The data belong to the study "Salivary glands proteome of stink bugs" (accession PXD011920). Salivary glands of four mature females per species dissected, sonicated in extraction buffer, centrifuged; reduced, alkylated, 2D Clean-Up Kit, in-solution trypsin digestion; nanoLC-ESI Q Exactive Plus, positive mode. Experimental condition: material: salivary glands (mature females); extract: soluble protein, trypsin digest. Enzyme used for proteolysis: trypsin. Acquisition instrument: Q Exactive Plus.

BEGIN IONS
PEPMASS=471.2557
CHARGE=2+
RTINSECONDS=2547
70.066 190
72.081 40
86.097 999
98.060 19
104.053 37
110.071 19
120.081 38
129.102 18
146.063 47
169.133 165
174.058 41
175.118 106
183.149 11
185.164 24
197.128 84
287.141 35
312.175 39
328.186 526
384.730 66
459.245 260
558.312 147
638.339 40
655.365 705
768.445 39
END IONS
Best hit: (+42.01)-MLPVFHR, probability 0.99
Modifications: acetylation on the N-terminus | Formula: C44H68N12O9S | Monoisotopic mass: 940.4953 Da | Precursor mass error: +1.6 ppm | Cleavages seen: 6 of 6 | Measured neutral mass: 940.497 Da | Order not fixed by the main ion series: none
Peak identities: 86.097 L/I immonium, 655.365 y5, 328.186 y5++, 459.245 y3, 70.066 P immonium, 169.133 internal PV-CO, 558.312 y4, 175.118 y1, 197.128 internal PV, 384.730 y6++, 146.063 a1, 174.058 b1, 72.081 V immonium, 638.339 y5-NH3, 312.175 y2, 768.445 y6, 120.081 F immonium, 104.053 M immonium, 287.141 b2, 110.071 H immonium